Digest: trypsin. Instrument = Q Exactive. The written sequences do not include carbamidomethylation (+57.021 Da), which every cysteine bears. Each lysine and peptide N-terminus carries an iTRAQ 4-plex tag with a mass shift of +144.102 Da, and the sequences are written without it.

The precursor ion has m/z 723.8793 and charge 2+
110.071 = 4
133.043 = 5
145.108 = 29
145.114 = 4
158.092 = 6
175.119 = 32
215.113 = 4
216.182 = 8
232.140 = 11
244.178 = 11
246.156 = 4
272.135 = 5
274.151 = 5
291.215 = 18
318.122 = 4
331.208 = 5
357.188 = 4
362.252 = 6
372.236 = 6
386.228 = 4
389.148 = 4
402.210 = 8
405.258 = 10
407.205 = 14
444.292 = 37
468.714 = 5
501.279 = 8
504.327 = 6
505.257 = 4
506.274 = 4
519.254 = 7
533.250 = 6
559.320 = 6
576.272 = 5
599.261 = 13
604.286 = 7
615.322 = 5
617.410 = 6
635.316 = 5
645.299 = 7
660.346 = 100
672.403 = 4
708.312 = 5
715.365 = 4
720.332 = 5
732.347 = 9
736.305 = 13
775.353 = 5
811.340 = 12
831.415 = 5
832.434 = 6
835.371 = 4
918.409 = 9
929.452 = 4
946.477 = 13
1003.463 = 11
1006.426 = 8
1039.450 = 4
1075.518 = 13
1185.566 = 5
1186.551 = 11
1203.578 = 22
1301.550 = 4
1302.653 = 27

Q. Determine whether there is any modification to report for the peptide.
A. None.

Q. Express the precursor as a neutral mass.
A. The value is 1445.744 Da, the product of (m/z − 1.00728) and 2.

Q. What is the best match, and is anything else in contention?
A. VQENCIDLVGR [secure, 99%]

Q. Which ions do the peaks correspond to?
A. [(133.043, "immonium C(cam)"), (145.108, "intact tag"), (158.092, "y1-NH3"), (175.119, "y1"), (215.113, "y2-NH3"), (216.182, "a1"), (232.140, "y2"), (244.178, "b1"), (331.208, "y3"), (372.236, "b2"), (389.148, "int. CID"), (444.292, "y4"), (501.279, "b3"), (559.320, "y5"), (615.322, "b4"), (672.403, "y6"), (715.365, "p-NH3^2"), (775.353, "b5"), (832.434, "y7"), (929.452, "y8-NH3"), (946.477, "y8"), (1003.463, "b7"), (1075.518, "y9"), (1185.566, "y10-H2O"), (1186.551, "y10-NH3"), (1203.578, "y10")]

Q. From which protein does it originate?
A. Splicing factor 3B subunit 1 (Sf3b1, Q99NB9), residues 1031 to 1041.

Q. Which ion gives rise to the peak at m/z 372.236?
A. The peak at m/z 372.236 belongs to b2, i.e. the first 2 residues (VQ), charge 1+.